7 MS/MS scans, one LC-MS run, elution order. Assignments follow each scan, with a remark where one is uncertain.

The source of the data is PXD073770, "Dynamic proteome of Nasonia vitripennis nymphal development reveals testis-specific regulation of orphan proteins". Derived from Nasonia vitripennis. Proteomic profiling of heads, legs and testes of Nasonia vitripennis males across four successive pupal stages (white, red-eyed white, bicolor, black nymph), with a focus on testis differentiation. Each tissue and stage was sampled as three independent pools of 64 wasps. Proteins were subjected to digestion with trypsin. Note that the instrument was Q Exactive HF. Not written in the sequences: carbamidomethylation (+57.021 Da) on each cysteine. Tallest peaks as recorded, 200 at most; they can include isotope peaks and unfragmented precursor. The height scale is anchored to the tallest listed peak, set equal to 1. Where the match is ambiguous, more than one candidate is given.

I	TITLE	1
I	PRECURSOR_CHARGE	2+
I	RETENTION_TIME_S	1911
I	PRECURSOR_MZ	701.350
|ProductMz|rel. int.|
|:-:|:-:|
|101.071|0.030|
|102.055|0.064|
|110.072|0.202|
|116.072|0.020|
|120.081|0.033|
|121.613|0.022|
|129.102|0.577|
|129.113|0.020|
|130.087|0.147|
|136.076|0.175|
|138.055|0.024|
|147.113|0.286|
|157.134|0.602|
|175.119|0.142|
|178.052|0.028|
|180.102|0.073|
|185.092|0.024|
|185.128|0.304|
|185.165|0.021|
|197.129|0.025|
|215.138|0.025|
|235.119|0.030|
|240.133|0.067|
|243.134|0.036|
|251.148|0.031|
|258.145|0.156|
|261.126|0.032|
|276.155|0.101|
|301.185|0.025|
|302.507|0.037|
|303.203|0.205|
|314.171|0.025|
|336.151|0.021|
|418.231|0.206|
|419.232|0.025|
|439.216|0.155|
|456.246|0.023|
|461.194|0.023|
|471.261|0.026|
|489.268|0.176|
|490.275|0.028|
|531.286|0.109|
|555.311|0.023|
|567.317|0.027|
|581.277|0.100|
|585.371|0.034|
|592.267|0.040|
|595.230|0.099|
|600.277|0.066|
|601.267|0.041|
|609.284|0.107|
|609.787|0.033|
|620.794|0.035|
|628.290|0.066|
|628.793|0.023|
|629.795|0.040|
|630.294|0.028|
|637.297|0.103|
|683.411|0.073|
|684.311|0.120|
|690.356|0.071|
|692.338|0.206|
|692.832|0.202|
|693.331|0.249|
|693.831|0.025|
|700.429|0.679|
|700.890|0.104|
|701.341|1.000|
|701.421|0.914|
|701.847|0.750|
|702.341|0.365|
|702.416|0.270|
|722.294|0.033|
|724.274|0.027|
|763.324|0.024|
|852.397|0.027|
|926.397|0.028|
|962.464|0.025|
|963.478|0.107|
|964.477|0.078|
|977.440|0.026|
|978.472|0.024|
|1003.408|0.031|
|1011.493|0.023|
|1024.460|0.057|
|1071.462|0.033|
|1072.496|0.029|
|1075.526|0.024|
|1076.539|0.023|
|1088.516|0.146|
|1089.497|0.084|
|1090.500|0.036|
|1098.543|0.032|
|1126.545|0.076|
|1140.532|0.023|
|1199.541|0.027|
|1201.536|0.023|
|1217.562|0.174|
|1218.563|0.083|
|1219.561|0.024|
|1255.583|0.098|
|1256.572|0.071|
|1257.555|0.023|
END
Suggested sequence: AIEGAEELKYEK + a sodium ion in place of a proton (+21.982 Da) (site open)
P(correct): 90%
Peak labels: imm E 102.055, y1-H2O 129.102, y1-NH3 130.087, imm Y 136.076, y1 147.113, a2 157.134, b2 185.128, int(IE-CO) 215.138, int(IE) 243.134, y2-H2O 258.145, y2 276.155, b3 314.171, y3 439.216, y4 567.317, y10-H2O++ 600.277, y10++ 609.284, y10++ iso1 609.787, b11++ 628.290, b11++ iso1 628.793, p-H2O++ 692.338, p++ 701.341, p++ iso1 701.847, b7 722.294, b9 963.478, b9 iso1 964.477, y9 1088.516, a10 1098.543, b10 1126.545, y10-H2O 1199.541, y10 1217.562, y10 iso1 1218.563, y10 iso2 1219.561, b11 1255.583

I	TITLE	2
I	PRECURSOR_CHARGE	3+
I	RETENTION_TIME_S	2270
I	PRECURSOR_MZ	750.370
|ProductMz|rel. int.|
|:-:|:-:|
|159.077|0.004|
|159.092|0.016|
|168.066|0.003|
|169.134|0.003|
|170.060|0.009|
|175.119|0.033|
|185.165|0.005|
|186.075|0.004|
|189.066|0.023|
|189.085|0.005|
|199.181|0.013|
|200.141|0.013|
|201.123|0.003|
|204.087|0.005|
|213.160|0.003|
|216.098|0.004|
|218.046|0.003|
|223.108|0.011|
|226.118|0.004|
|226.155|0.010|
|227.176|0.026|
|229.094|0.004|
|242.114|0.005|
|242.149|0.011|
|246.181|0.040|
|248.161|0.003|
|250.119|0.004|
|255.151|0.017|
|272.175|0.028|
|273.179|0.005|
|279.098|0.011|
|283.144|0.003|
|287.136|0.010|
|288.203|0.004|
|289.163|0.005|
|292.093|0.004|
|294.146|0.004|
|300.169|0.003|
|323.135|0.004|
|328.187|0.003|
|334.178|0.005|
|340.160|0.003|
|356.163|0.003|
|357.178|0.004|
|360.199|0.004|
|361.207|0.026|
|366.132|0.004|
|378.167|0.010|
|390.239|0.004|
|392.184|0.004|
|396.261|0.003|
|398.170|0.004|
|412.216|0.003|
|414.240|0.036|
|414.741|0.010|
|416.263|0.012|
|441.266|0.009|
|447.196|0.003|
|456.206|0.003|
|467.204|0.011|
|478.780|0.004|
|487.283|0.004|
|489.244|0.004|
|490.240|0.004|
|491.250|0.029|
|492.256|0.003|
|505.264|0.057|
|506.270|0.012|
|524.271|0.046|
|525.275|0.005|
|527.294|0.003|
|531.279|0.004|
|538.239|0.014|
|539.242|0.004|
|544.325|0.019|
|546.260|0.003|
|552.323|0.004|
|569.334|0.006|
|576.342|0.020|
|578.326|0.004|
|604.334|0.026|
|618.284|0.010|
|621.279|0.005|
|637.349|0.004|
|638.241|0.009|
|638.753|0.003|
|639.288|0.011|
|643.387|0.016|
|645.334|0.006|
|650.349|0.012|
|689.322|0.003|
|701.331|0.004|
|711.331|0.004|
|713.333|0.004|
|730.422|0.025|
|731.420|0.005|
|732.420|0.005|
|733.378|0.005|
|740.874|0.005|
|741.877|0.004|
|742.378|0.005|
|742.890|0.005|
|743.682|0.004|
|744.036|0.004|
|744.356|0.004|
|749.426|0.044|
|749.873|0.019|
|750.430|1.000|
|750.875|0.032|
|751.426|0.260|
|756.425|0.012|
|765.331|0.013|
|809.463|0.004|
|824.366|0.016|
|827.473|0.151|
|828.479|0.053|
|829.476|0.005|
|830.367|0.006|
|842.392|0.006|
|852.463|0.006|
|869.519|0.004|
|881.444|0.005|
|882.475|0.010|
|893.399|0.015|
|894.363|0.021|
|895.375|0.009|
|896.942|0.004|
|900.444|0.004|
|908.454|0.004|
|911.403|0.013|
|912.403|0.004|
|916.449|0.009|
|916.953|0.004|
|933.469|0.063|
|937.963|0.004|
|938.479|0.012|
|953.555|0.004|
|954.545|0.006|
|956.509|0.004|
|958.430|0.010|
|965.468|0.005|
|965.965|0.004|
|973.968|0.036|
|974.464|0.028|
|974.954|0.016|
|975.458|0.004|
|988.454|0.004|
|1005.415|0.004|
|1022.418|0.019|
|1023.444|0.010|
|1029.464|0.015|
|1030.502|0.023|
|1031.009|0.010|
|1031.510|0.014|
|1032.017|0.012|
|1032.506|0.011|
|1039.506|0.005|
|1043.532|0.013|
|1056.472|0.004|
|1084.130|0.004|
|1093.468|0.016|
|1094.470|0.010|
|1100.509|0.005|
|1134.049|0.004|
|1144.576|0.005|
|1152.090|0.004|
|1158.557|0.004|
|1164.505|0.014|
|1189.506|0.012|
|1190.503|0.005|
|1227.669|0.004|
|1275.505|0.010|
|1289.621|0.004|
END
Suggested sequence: STAKPGLTLSQAAQEM[+15.9949]EEANR isolated at M+1
P(correct): 99%
Peak labels: y1 175.119, b2 189.085, b3-H2O 242.114, y2 289.163, b7++ 328.187, y3 360.199, b10++ 478.780, y4 489.244, b12++ 578.326, y5 618.284, b15-H2O++ 733.378, b15++ 742.378, p-H2O+++ 744.036, p-NH3+++ 744.356, b8 756.425, y6 765.331, y7-CH4SO 830.367, b9 869.519, y7 894.363, y8-CH4SO 958.430, y8-NH3 1005.415, y8 1022.418, y9-CH4SO 1029.464, y19++ 1030.502, y19++ iso1 1031.009, y19++ iso2 1031.510, y19++ iso3 1032.017, y9 1093.468, y9 iso1 1094.470, y10 1164.505, y11-NH3 1275.505

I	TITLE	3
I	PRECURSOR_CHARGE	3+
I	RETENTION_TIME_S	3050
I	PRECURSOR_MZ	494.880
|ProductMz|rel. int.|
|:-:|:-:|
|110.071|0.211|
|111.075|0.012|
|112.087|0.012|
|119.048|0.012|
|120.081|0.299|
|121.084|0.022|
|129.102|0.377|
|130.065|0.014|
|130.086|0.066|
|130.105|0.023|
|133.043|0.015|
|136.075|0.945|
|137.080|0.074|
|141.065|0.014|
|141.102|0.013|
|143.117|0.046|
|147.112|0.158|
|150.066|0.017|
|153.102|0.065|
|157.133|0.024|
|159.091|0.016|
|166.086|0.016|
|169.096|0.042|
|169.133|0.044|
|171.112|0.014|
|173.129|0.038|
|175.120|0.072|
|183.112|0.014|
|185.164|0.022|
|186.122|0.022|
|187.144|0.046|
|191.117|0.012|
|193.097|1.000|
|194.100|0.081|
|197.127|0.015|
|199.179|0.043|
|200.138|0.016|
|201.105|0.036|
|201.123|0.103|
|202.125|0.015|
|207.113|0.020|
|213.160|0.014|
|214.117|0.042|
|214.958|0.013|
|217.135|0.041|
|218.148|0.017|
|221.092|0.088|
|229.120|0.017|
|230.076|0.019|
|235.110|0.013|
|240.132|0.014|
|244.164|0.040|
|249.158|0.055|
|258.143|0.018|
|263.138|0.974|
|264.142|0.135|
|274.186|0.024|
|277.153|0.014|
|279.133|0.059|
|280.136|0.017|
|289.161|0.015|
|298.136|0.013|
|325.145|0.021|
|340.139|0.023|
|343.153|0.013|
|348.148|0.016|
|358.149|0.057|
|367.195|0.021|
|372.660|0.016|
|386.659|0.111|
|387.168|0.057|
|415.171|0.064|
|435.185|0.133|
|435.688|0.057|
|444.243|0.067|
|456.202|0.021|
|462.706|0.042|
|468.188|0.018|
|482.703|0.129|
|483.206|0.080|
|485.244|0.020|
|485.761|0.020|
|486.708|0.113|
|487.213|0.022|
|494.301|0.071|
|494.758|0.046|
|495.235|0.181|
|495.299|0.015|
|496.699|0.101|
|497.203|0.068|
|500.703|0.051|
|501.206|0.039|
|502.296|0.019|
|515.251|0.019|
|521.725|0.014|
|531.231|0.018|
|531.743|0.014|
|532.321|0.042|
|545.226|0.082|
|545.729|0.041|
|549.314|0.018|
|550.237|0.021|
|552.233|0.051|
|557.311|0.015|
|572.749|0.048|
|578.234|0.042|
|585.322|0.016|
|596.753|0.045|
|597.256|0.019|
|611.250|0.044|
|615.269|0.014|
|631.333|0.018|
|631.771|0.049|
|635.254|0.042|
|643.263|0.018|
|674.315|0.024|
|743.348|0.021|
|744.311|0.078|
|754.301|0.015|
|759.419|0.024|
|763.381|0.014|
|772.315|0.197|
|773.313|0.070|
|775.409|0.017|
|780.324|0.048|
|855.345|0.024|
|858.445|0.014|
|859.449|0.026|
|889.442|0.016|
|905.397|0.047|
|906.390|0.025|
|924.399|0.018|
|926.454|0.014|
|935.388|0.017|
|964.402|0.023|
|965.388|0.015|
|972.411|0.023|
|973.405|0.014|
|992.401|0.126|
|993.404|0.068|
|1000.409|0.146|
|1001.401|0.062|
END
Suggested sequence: GYGYHGYGHPMPF
P(correct): 99%
Peak labels: imm H 110.071, imm H iso1 111.075, imm F 120.081, imm F iso1 121.084, imm Y 136.075, imm Y iso1 137.080, y1 166.086, a2 193.097, a2 iso1 194.100, b2 221.092, y2 263.138, y2 iso1 264.142, int(GYH) 358.149, int(GYHG) 415.171, b9++ 496.699, b9++ iso1 497.203, y9++ 521.725, b10++ 545.226, b10++ iso1 545.729, a5 550.237, b5 578.234, y11++ 631.771, b6 635.254, b8 855.345, y8 905.397, a9 964.402, b9 992.401, b9 iso1 993.404

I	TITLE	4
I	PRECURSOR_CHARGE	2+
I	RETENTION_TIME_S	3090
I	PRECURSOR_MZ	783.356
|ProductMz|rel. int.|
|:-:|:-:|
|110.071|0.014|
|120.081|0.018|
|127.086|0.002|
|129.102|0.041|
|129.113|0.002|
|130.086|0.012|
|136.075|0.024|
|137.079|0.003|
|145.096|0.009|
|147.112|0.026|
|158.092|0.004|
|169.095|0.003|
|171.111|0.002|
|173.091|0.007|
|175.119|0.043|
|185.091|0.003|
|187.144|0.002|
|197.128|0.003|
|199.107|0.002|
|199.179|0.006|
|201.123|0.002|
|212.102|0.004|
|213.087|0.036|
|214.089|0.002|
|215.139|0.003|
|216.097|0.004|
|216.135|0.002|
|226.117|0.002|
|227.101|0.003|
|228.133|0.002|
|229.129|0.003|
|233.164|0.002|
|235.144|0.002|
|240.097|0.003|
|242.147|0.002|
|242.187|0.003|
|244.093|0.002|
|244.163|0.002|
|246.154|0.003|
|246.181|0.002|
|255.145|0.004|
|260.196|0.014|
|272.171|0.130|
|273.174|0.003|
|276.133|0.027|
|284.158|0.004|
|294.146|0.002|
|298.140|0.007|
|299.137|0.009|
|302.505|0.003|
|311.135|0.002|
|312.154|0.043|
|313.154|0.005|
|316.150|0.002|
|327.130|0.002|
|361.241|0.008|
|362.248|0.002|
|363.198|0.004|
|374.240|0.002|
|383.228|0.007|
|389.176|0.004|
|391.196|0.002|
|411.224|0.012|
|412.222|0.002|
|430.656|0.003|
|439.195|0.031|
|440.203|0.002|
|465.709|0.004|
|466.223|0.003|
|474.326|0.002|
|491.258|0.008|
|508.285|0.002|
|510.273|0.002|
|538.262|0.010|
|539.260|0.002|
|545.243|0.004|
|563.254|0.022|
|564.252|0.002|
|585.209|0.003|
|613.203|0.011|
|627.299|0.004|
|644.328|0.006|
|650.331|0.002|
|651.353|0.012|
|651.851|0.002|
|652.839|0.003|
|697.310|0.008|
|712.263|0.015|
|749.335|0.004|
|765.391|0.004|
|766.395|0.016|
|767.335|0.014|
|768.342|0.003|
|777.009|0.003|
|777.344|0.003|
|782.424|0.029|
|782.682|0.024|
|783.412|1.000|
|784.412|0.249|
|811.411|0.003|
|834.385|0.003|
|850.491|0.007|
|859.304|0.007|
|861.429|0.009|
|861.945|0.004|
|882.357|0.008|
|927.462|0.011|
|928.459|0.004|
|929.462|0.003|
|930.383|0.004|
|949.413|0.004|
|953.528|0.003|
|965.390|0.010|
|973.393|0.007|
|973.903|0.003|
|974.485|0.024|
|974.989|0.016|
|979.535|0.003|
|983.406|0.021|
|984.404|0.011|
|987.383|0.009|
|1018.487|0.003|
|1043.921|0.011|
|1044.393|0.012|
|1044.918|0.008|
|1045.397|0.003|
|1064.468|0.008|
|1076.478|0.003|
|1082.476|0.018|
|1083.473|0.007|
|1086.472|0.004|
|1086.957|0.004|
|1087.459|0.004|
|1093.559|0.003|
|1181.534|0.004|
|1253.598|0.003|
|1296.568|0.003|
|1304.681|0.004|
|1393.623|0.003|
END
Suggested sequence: TAPDVVTDGEW[+31.9898]TSR
P(correct): 85%
Alternative assignments: something unlisted, probability 15%
Peak labels: imm R 129.113, a2 145.096, y1-NH3 158.092, b2 173.091, y1 175.119, a3 242.147, y3 363.198, b5-H2O 466.223, y4-H2O 563.254, y4-H2O iso1 564.252, y12++ 697.310, y6 767.335, y6 iso1 768.342, y7 882.357, y8-H2O 965.390, y8 983.406, y8 iso1 984.404, y9-H2O 1064.468, y9 1082.476, y9 iso1 1083.473, y10 1181.534, y11 1296.568, y12 1393.623

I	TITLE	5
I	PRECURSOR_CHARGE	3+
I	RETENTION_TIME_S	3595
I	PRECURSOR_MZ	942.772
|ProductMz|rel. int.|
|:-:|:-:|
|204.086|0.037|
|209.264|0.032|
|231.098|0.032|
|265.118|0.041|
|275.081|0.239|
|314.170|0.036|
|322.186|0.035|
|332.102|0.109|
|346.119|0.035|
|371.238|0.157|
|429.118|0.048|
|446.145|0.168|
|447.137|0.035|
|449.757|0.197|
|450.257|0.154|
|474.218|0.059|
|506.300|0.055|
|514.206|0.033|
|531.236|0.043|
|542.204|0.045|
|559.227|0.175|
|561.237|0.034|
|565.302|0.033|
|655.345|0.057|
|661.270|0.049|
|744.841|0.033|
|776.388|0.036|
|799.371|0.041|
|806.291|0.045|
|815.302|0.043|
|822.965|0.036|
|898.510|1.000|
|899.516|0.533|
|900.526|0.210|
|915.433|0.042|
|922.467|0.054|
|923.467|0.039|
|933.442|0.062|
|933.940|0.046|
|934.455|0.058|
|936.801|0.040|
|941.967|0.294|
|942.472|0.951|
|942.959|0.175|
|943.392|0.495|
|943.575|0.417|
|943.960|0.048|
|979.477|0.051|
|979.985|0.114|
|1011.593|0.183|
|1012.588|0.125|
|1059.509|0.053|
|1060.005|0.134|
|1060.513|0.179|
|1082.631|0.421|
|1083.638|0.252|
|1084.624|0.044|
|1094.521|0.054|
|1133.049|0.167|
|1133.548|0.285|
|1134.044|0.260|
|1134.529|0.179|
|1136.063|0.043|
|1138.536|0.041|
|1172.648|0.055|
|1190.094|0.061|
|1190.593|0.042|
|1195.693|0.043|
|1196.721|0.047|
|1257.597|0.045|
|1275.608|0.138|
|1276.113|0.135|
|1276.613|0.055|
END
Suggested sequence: NCGNIFCN[+0.9840]ACSDNTIALPNSTKPVR isolated at M+2
P(correct): 70%
Alternative assignments: NCGNIFCNACSDNTIALPNSTKPVR isolated at M+3, probability 10%; NCGNIFCNACSDN[+0.9840]TIALPNSTKPVR isolated at M+2, probability 5%
Peak labels (first sequence): b2 275.081, b3 332.102, y3 371.238, b4-NH3 429.118, b4 446.145, y8++ 449.757, y8++ iso1 450.257, y9++ 506.300, a5 531.236, b5-NH3 542.204, b5 559.227, y8 898.510, y8 iso1 899.516, y8 iso2 900.526, y17++ 922.467, y18++ 979.985, y9 1011.593, y9 iso1 1012.588, y19++ 1060.005, y19++ iso1 1060.513, y10 1082.631, y10 iso1 1083.638, y20++ 1133.548, y20++ iso1 1134.044, y23++ 1275.608, y23++ iso1 1276.113, y23++ iso2 1276.613

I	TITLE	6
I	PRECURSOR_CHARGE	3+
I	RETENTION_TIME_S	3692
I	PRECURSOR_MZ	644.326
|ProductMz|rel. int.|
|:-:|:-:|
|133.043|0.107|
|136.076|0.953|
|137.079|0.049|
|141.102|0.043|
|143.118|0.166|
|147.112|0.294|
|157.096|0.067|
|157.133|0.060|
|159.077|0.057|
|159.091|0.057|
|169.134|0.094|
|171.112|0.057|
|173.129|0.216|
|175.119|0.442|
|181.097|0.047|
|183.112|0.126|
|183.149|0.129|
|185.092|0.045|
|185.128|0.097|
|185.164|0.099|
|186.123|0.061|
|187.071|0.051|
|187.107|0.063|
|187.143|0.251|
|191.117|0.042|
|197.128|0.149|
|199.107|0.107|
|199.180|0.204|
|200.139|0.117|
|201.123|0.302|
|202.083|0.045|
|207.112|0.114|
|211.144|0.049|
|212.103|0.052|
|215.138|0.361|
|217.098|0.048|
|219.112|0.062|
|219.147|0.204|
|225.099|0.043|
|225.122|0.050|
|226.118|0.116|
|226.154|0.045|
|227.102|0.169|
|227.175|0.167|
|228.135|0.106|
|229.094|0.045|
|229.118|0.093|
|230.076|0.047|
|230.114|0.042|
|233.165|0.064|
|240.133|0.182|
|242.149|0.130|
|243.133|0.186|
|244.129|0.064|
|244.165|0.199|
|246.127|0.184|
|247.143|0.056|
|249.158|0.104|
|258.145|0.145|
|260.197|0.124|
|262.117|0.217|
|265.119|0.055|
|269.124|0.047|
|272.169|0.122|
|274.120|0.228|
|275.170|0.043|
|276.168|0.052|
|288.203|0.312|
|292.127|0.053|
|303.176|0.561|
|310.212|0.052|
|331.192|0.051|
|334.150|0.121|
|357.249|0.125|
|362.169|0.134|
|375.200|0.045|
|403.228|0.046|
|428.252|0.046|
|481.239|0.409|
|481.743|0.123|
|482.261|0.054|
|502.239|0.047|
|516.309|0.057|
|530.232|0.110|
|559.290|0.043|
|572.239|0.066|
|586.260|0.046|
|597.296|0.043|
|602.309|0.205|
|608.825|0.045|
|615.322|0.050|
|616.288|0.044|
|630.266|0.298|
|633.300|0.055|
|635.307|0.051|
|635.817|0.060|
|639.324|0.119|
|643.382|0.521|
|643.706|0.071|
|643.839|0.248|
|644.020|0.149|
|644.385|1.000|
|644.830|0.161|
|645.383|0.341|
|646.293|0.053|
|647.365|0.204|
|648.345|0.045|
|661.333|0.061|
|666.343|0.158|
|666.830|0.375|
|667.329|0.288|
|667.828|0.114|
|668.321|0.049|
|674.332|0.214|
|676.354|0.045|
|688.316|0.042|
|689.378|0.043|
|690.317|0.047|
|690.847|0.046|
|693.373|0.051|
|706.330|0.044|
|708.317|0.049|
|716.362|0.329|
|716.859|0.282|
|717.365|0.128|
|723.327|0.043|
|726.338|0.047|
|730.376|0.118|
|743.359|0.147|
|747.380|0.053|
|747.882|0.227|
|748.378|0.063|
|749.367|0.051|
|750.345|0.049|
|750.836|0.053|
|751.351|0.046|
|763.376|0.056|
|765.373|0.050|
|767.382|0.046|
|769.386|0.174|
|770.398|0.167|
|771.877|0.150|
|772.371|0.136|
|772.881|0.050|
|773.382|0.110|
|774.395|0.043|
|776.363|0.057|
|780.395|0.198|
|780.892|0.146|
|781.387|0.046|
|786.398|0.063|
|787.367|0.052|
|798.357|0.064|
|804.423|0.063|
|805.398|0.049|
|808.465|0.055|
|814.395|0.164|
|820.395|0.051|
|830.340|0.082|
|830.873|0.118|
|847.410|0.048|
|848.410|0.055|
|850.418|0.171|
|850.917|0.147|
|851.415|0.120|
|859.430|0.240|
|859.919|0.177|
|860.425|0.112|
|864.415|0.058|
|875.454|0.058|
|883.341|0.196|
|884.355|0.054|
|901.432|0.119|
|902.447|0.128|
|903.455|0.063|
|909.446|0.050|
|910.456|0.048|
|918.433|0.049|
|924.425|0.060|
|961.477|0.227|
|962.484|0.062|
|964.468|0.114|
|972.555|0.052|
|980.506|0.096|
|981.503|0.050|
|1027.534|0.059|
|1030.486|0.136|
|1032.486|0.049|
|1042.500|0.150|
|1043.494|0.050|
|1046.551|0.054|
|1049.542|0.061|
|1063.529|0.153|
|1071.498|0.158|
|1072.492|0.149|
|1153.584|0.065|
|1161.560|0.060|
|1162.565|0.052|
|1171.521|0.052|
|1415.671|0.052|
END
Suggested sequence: LEENGVKN[+0.9840]GNDIMIDLR
P(correct): 50%
Alternative assignments: LEENGVKNGN[+0.9840]DIMIDLR, probability 15%; something unlisted, probability 35%
Peak labels (first sequence): y1 175.119, a2 215.138, b2-H2O 225.122, b2 243.133, y2 288.203, y3 403.228, y4 516.309, b11++ 586.260, y5 647.365, b13++ 708.317, y14-NH3++ 771.877, y14++ 780.395, y14++ iso1 780.892, y7 875.454, y16++ 909.446, b9-H2O 924.425, y10 1161.560, y10 iso1 1162.565, b11 1171.521, b13 1415.671

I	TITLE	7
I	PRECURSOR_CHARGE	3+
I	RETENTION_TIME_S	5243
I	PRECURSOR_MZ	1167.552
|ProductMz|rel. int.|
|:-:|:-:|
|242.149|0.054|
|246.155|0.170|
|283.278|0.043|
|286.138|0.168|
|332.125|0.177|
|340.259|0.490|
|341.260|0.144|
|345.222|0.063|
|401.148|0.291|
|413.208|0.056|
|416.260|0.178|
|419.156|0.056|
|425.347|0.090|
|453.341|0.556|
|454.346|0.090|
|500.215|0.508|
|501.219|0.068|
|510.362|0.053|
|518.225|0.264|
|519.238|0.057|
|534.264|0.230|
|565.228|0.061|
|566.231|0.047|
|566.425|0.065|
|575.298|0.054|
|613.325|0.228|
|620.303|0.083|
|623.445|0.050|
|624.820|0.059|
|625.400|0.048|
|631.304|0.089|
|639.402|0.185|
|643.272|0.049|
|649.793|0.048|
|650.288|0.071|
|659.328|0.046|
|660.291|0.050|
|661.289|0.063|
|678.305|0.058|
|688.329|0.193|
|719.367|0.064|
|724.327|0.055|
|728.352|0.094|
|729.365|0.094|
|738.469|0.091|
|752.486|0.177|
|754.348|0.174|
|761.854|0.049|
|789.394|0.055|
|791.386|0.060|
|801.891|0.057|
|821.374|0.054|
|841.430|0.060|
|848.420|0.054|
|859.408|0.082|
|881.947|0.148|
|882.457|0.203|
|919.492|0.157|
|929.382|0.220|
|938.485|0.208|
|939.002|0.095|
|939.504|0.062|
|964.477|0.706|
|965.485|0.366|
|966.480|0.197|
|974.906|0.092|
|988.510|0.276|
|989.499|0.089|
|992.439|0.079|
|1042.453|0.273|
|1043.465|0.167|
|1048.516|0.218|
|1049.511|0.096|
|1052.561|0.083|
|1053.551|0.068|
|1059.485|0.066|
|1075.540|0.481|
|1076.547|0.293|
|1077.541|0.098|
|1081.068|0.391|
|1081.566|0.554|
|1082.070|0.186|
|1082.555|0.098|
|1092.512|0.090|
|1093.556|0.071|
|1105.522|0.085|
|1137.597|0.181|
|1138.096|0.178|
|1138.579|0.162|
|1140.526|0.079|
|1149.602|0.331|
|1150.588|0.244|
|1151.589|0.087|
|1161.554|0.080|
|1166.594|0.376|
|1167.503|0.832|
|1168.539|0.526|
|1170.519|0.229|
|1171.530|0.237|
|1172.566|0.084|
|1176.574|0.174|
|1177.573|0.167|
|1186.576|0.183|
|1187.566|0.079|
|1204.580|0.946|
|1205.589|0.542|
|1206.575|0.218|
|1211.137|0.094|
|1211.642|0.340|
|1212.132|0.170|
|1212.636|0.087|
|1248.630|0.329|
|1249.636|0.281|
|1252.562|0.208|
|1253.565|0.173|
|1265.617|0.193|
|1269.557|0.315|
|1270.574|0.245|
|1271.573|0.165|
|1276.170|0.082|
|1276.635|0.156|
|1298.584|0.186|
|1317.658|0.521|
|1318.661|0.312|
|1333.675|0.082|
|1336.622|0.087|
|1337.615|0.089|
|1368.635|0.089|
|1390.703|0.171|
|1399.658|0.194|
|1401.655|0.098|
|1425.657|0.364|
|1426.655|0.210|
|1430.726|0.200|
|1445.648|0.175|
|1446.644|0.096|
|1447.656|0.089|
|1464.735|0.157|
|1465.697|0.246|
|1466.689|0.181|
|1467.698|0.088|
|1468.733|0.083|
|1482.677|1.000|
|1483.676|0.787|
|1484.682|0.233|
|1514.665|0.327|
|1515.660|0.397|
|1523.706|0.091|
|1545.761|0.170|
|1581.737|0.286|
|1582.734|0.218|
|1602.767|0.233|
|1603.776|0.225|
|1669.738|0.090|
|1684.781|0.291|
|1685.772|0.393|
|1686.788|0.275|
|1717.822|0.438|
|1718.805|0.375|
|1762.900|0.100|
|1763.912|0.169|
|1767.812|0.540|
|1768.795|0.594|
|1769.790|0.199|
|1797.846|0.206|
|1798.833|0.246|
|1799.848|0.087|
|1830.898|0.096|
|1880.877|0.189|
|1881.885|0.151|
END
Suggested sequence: SFNTDLKIEQCEGFIDGDLIESFLDLSHEK isolated at M+1
P(correct): 98%
Peak labels: int(IDG) 286.138, b3-NH3 332.125, y3 413.208, b5 565.228, b5 iso1 566.231, y5 613.325, y11++ 659.328, b6-H2O 660.291, b6-NH3 661.289, b6 678.305, b12-H2O++ 724.327, y6 728.352, b13++ 761.854, y14++ 801.891, y7 841.430, y15++ 859.408, b8 919.492, y8 988.510, y17++ 989.499, b9 1048.516, b9 iso1 1049.511, y9 1075.540, y9 iso1 1076.547, y9 iso2 1077.541, p-NH3+++ 1161.554, b10 1176.574, b10 iso1 1177.573, y10-H2O 1186.576, y10 1204.580, y10 iso1 1205.589, y11 1317.658, y11 iso1 1318.661, b11 1336.622, b11 iso1 1337.615, y12 1430.726, y13 1545.761, y14 1602.767, y14 iso1 1603.776, b14 1669.738, y15 1717.822, y16 1830.898